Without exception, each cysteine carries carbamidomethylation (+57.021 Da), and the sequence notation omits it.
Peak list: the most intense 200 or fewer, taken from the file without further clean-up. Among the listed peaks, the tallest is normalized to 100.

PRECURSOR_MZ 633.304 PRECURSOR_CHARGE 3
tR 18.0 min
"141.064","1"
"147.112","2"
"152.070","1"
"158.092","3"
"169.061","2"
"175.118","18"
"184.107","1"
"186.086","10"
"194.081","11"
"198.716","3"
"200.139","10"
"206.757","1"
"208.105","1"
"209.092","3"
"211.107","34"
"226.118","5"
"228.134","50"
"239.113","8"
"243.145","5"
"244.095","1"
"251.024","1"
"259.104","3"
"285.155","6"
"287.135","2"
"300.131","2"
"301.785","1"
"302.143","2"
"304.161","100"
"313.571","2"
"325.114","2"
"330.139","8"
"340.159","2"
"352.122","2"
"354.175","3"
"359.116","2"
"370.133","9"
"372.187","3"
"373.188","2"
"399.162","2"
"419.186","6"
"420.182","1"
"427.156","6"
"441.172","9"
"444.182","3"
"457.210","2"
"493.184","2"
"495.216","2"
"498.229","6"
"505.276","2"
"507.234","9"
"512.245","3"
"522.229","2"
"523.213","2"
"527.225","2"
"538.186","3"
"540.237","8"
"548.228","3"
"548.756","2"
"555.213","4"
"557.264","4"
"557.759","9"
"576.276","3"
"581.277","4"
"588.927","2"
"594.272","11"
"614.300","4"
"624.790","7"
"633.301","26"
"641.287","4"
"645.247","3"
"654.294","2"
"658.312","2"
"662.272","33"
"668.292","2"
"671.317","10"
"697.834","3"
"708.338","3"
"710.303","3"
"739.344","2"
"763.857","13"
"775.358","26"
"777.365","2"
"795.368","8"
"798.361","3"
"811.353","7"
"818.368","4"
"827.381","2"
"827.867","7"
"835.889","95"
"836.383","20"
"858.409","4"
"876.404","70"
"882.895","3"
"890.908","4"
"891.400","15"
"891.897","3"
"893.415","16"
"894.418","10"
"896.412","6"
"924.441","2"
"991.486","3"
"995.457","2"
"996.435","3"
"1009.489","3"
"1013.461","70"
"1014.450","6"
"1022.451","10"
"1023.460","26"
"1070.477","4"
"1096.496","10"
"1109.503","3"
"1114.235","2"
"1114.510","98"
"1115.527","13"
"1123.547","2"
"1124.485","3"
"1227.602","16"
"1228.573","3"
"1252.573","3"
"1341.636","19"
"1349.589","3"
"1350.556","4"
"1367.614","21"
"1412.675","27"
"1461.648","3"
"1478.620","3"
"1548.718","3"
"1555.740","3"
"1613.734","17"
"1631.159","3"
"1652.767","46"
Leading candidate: VQGSNANITHTINEDER
How sure: 99%
PTMs: none; Calculated mass: 1896.8926 Da; Cleavages seen: 15 of 16; Taxon: Sordaria macrospora; Observed mass: 1896.890 Da; Termini: one end was not made by the enzyme; Order not fixed by the main ion series: V1-Q2
Peak labels:
m/z 158.092: y1-NH3
m/z 175.118: y1
m/z 186.086: int. QG
m/z 200.139: a2
m/z 211.107: b2-NH3
m/z 228.134: b2
m/z 239.113: int. TH
m/z 259.104: int. GSN
m/z 285.155: b3
m/z 287.135: y2-NH3
m/z 300.131: int. NAN
m/z 304.161: y2
m/z 330.139: int. GSNA
m/z 340.159: int. THT
m/z 354.175: b4-H2O
m/z 372.187: b4
m/z 373.188: b4 M+1
m/z 419.186: y3
m/z 498.229: y8-H2O²⁺
m/z 507.234: y8²⁺
m/z 540.237: b6-NH3
m/z 548.228: y4
m/z 548.756: y9-H2O²⁺
m/z 557.264: b6
m/z 557.759: y9²⁺
m/z 614.300: y10²⁺
m/z 633.301: precursor³⁺
m/z 645.247: y5-NH3
m/z 662.272: y5
m/z 697.834: y12-H2O²⁺
m/z 763.857: y13²⁺
m/z 775.358: y6
m/z 827.381: y15-NH3²⁺
m/z 835.889: y15²⁺
m/z 836.383: y15²⁺ M+1
m/z 876.404: y7
m/z 890.908: y16-H2O²⁺
m/z 891.400: y16-NH3²⁺
m/z 891.897: y16-NH3²⁺ M+1
m/z 995.457: y8-H2O
m/z 996.435: y8-NH3
m/z 1013.461: y8
m/z 1096.496: y9-H2O
m/z 1114.510: y9
m/z 1123.547: b11
m/z 1227.602: y10
m/z 1341.636: y11
m/z 1412.675: y12
m/z 1613.734: y14
m/z 1652.767: y15-H2O

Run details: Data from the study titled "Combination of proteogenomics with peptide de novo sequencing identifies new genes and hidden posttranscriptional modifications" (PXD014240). Source species: Sordaria macrospora. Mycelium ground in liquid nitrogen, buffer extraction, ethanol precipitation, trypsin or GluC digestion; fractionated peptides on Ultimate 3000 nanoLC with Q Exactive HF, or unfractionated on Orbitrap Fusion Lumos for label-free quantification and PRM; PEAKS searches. Sample conditions: strain: R19027 (wild type); genotype: wild type; genome: PRJNA391581; material: mycelium; time: 7 days; medium: BMM liquid medium; method: trypsin digestion, pH 8. The sample was digested using trypsin.